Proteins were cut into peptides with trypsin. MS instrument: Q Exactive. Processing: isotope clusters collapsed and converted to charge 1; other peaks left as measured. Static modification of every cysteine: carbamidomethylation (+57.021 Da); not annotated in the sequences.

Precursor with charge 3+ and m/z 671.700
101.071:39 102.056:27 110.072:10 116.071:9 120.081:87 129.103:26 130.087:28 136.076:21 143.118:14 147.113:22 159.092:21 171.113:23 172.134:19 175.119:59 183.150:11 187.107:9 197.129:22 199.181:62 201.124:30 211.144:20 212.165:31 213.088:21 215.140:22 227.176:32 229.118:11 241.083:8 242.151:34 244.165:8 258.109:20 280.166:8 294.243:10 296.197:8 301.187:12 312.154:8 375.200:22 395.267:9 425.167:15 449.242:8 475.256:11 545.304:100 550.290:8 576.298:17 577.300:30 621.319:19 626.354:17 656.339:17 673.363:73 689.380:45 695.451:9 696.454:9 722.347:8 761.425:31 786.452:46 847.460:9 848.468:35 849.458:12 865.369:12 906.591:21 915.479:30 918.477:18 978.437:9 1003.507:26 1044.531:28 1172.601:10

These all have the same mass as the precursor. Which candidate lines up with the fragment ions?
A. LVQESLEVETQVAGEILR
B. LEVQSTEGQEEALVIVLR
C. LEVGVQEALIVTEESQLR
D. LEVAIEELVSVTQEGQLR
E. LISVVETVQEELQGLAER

LISVVETVQEELQGLAER (E).

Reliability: 99%
Ions assigned:
imm Q 101.071
imm E 102.056
y_1 175.119
a_2 199.181
b_2 227.176
internal GLA 242.151
b_3-H2O 296.197
y_3 375.200
b_4-H2O 395.267
y_8-H2O 2+ 449.242
y_5 545.304
y_6-NH3 656.339
y_6 673.363
y_7 786.452
y_8 915.479
y_9 1044.531
y_10 1172.601